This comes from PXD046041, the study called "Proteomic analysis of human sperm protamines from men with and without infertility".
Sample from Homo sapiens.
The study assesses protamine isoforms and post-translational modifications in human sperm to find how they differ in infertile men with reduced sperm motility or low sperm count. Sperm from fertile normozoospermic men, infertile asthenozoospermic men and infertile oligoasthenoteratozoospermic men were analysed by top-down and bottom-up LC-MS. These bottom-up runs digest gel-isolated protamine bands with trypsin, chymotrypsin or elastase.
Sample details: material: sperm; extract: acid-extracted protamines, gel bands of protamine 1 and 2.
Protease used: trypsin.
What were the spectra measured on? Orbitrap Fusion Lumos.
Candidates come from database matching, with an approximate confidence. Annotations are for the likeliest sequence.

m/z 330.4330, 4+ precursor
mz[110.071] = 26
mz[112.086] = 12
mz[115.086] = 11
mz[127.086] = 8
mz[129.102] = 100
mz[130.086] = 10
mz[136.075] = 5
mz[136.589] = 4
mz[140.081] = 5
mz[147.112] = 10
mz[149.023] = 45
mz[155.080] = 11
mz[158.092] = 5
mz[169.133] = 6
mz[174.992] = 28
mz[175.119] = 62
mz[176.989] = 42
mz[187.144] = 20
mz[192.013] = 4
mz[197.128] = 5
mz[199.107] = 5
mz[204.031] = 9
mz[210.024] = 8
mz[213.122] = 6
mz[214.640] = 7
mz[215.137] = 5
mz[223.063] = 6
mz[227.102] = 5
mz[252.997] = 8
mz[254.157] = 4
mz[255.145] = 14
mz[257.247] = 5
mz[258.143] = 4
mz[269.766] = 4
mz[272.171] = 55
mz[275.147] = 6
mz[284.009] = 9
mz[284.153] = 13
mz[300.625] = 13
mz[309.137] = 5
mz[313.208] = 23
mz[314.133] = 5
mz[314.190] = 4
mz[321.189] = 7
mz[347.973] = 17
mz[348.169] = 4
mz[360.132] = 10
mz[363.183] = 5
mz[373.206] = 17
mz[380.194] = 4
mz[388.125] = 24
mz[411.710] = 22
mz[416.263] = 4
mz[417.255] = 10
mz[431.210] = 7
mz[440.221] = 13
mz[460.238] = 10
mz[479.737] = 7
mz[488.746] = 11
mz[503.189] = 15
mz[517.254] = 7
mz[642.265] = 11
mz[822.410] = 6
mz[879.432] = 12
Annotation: 110.071 = imm. H, 129.102 = y1-H2O, 130.086 = y1-NH3, 147.112 = y1, 187.144 = a2, 197.128 = b2-H2O, 215.137 = b2, 258.143 = y2-H2O, 314.133 = internal SPE, 363.183 = y7++, 373.206 = y3, 380.194 = internal PGPGA, 411.710 = y8++, 431.210 = y9-H2O++, 440.221 = y9++, 460.238 = y4, 479.737 = y10-H2O++, 488.746 = y10++, 517.254 = internal PGPGAH, 822.410 = y8, 879.432 = y9
Possible sequences:
- TLKPGPGAHSPEK: 99%
PTMs: none | Monoisotopic mass: 1317.7041 Da | Precursor error: -0.9 ppm | Intensity explained: 35% | Bond coverage: 8 of 12 | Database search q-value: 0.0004 | Protein match: Ciliary microtubule associated protein 1A (CIMAP1A, Q96PU9) | Residues: 213-225 | Species: Homo sapiens | Measured neutral mass: 1317.703 Da | Residues whose order the peaks leave open: T1-L2, G7-H9, P11-E12